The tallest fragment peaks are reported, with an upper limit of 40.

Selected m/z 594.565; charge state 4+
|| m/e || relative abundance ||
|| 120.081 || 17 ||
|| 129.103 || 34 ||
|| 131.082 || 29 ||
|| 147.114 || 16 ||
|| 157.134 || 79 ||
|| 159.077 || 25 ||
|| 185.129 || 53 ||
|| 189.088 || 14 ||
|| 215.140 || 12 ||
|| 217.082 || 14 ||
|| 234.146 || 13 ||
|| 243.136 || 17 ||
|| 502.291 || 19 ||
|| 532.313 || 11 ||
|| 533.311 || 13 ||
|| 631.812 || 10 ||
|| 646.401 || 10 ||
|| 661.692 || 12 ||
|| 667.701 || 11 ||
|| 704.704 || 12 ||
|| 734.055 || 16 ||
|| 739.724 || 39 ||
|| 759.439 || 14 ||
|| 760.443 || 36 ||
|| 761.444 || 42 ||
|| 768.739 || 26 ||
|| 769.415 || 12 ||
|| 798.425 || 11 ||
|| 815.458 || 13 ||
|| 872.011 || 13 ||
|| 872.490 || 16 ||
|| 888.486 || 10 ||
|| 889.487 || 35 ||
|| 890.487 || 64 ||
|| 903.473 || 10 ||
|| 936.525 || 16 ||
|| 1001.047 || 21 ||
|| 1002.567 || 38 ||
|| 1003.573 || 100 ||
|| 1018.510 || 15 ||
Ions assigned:
* 147.114 = y1 +K
* 1018.510 = y9
* 815.458 = y14^2
* 872.011 = y15^2 +I
* 936.525 = y16^2 +E
* 1001.047 = y17^2 +E
* 667.701 = y17^3
* 739.724 = y19^3 +SE
* 768.739 = y20^3 +S
* 159.077 = b2 +AS
* 129.103 = y1-H2O
* 131.082 = a2
Leading candidate: ASSEEEIEKILKDGEVEDKVK (prob. 90%)
Mods: none | Chemical formula: C101H171N25O40 | Calculated mass: 2374.2115 Da | Bonds covered: 8 of 20 | Protein: CDC48 cell division cycle protein family member (MMP0176, Q6M0U2) | Order taken from the database: S3-E4, E8-K12, D13-V20

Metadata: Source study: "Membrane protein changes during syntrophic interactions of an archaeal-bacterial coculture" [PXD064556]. The study covers Nitratidesulfovibrio vulgaris str. Hildenborough and Methanococcus maripaludis S2. Digestion of the proteins employed trypsin. Instrument = Orbitrap Exploris 480; fragmentation = HCD.